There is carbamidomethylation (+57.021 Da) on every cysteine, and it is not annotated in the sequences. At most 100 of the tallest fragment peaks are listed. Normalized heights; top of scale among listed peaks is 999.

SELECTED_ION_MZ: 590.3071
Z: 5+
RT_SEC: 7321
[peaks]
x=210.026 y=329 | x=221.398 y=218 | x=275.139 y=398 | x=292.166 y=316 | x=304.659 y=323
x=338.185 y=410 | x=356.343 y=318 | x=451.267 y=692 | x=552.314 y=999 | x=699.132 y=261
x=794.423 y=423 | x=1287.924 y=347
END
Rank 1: YKGVPRPAITNLHYEPMWNQTLYR
Confidence: 0.60
Other candidates: nothing close
Neutral mass: 2946.499 Da
Fragment annotation: y2 = 338.185; y3 = 451.267; y4 = 552.314; y6 = 794.423; b2 = 292.166; b2-NH3 = 275.139

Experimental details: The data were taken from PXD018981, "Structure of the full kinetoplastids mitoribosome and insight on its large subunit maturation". Species listed for the study: Leishmania tarentolae and Trypanosoma cruzi cruzi. Proteins were proteolysed with trypsin. Instrument: Q Exactive.